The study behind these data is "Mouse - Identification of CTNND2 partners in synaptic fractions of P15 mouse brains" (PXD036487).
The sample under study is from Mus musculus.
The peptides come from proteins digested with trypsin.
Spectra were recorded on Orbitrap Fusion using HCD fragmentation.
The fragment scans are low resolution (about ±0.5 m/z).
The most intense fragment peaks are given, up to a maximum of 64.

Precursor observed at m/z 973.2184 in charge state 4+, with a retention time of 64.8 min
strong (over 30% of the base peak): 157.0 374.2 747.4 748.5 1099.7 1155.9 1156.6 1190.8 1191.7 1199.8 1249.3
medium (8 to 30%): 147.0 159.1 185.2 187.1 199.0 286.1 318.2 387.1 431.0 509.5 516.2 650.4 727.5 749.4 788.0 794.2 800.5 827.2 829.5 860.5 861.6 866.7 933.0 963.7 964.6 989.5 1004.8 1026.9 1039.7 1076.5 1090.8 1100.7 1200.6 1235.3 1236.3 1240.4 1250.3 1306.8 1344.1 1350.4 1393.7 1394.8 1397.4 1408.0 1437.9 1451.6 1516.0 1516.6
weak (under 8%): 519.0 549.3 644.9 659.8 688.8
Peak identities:
mz,ion
147.0,y1
549.3,y5
650.4,y6
747.4,y7
374.2,y7 2+
860.5,y8
431.0,y8 2+
989.5,y9
1076.5,y10
1191.7,y11
1306.8,y12
1393.7,y13
1026.9,y19 2+
187.1,b4 2+
1099.7,b19 2+
1155.9,b20 2+
1199.8,b21 2+
1249.3,b22 2+
1350.4,b24 2+
1408.0,b25 2+
1451.6,b26 2+
1516.0,b27 2+
644.9,y12-H2O 2+
1190.8,b21-H2O 2+
748.5,y7 M+1
861.6,y8 M+1
1394.8,y13 M+1
Candidate: TGTIVEERVNRPGWNEEDDISVSDDSELPTSTTLK
Match confidence: 90%
Modifications: none
Elemental formula: C163H261N45O65
From protein: Myotubularin-related protein 13 (Sbf2, E9PXF8)
Taxon: Mus musculus
Measured neutral mass: 3888.844 Da